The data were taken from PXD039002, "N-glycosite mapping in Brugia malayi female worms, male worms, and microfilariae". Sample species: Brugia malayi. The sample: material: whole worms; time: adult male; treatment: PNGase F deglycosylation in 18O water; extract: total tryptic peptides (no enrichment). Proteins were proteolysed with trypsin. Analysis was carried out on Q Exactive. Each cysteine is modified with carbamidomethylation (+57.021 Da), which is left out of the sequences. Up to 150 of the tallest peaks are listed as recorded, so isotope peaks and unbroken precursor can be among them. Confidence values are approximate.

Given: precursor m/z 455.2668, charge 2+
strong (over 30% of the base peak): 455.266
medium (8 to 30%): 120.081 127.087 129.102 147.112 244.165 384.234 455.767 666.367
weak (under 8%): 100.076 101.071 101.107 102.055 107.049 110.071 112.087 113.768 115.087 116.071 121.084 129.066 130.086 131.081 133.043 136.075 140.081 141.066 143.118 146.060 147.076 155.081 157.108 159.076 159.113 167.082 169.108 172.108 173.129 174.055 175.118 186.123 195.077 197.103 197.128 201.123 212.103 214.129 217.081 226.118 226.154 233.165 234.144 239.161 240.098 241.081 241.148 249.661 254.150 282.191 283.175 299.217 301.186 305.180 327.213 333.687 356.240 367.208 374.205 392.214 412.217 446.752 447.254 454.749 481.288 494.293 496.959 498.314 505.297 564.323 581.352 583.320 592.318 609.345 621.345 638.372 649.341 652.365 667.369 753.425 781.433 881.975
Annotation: 147.11 -> y(1); 244.17 -> y(2); 301.19 -> y(3); 583.32 -> y(6); 753.43 -> y(8); 214.13 -> b(2); 327.21 -> b(3); 384.23 -> b(4); 481.29 -> b(5); 241.15 -> b(5)++; 609.35 -> b(6); 305.18 -> b(6)++; 666.37 -> b(7); 333.69 -> b(7)++; 129.10 -> y(1)-H2O; 130.09 -> y(1)-NH3; 226.15 -> y(2)-H2O; 283.18 -> y(3)-H2O; 412.22 -> y(4)-NH3; 197.10 -> b(2)-NH3; 367.21 -> b(4)-NH3; 592.32 -> b(6)-NH3; 649.34 -> b(7)-NH3; 299.22 -> a(3); 356.24 -> a(4); 581.35 -> a(6); 638.37 -> a(7); 446.75 -> precursor-NH3++; 455.27 -> precursor++; 101.07 -> immonium Q; 101.11 -> immonium K; 112.09 -> immonium R-NH3; 447.25 -> precursor-NH3++ 13C; 455.77 -> precursor++ 13C; 667.37 -> b(7) 13C
Best match: RGIGPQGPK
Est. probability: 0.99
Could also be: none found
Modified residues: none | Error: -0.2 ppm | Share of listed intensity explained: 66% | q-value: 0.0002